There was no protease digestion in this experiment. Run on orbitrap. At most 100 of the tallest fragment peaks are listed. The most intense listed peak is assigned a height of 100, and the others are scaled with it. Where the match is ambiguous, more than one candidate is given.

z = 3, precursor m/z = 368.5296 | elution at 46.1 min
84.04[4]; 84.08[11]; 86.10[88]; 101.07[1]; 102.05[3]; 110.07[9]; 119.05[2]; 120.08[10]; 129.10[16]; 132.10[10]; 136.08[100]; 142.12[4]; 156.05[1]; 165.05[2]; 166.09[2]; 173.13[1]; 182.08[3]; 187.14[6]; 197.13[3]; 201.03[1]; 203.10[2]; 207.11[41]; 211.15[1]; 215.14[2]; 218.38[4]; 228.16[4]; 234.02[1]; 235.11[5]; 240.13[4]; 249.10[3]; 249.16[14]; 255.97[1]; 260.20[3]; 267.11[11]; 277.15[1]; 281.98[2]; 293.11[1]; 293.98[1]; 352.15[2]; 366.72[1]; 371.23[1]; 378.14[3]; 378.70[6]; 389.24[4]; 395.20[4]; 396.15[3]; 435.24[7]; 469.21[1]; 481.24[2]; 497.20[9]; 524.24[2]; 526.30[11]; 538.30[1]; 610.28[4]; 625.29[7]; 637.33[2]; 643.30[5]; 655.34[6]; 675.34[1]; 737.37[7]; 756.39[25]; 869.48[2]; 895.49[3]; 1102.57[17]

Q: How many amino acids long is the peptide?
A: The peptide has 9 residues.

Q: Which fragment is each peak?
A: 132.10 [y1]; 260.20 [y2]; 389.24 [y3]; 526.30 [y4]; 655.34 [y5]; 756.39 [y6]; 378.70 [y6^2]; 435.24 [y7^2]; 235.11 [b2]; 371.23 [y3-H2O]; 637.33 [y5-H2O]; 207.11 [a2]; 187.14 [internal LT-CO]; 197.13 [internal LT-H2O]; 215.14 [internal LT]; 249.10 [internal EH-H2O]; 249.16 [internal YL-CO]; 267.11 [internal EH]; 277.15 [internal YL]; 378.14 [internal EHE-H2O]; 395.20 [internal HEK]; 396.15 [internal EHE]; 481.24 [internal LTEH]; 497.20 [internal TEHE]; 524.24 [internal EHEK]; 84.04 [Imm-E-H2O]; 84.08 [Imm-K-NH3]; 86.10 [Imm-L/I]; 102.05 [Imm-E]; 110.07 [Imm-H]; 136.08 [Imm-Y]

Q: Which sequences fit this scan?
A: AYLTEHEKI 99%